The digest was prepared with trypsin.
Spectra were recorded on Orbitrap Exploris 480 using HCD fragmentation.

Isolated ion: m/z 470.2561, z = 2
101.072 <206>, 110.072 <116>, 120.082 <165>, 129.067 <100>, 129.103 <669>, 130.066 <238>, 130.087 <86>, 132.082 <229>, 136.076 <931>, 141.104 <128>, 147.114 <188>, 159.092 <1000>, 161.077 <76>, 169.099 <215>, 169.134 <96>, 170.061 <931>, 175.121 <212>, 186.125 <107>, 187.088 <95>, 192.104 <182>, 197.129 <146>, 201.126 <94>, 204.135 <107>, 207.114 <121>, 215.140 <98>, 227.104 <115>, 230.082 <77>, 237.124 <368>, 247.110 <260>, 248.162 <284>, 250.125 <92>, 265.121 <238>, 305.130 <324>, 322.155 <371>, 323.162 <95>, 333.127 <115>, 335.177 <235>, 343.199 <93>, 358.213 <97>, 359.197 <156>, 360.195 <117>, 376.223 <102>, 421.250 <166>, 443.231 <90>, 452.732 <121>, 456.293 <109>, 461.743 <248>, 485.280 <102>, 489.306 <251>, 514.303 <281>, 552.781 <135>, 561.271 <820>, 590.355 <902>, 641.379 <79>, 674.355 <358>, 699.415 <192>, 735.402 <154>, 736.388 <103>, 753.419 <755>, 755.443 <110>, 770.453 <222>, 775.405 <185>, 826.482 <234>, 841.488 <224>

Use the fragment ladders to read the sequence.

With m/z 470.2561 and charge 2+, the precursor has a neutral mass of 938.498 Da.

With water plus a proton (19.018) as the starting point, the y ladder from the C-terminus reads:
y1 147.114: +128.096 = K
y2 248.162: +101.048 = T
y3 376.223: +128.061 = Q
y4 489.306: +113.083 = L/I
y5 590.355: +101.049 = T
y6 753.419: +163.064 = Y
Intact peptide (MH+) less the final y ion: 186.09 = W

The peptide matched here is WYTLQTK; its mass is calculated as 938.486 Da. The ladders do not distinguish L from I.

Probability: 0.99
Annotated peaks: {"y_1": 147.114, "y_2": 248.162, "y_3": 376.223, "y_4": 489.306, "y_5": 590.355, "y_6": 753.419, "y_1-H2O": 129.103, "y_1-NH3": 130.087, "y_3-H2O": 358.213, "y_3-NH3": 359.197, "y_6-H2O": 735.402, "y_6-NH3": 736.388, "a_2": 322.155, "p-NH3++": 461.743, "int TLQ": 343.199, "imm. Q": 101.072, "imm. Y": 136.076, "imm. W": 159.092}